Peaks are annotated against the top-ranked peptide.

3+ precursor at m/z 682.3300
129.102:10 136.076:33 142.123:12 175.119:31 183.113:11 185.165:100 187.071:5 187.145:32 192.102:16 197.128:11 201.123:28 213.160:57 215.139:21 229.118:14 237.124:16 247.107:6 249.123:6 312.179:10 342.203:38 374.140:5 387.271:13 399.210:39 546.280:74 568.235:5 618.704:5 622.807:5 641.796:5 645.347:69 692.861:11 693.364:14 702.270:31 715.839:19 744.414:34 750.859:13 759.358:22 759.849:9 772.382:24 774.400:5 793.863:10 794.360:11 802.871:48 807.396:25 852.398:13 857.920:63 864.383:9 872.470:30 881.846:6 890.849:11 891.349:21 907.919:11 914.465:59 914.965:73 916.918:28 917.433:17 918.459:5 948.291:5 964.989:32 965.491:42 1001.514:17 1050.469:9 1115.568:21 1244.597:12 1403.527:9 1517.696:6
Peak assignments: 175.119 y1+, 185.165 a2+, 187.071 internal-GE, 201.123 internal-VE-CO, 213.160 b2+, 229.118 internal-VE, 312.179 y2+, 342.203 b3+, 399.210 y3+, 546.280 y4+, 622.807 y10++, 645.347 y5+, 715.839 y12++, 744.414 y6+, 759.358 y13++, 793.863 y14-H2O++, 794.360 y14-NH3++, 802.871 y14++, 852.398 y15++, 872.470 y7+, 907.919 y16-H2O++, 916.918 y16++, 1001.514 y8+, 1115.568 y9+, 1244.597 y10+, 1517.696 y13+
Rank 1: LVEVSSGEENEQVVFSHR (fairly confident, 90%)
Elemental formula: C87H137N25O32
Calculated monoisotopic mass: 2043.9861 Da
Error: -8.8 ppm
Matched intensity: 52%
Neutral mass: 2043.968 Da
Order not fixed by the main ion series: L1-V2, G7-E8

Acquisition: Species: Homo sapiens. MS/MS fragmentation: HCD.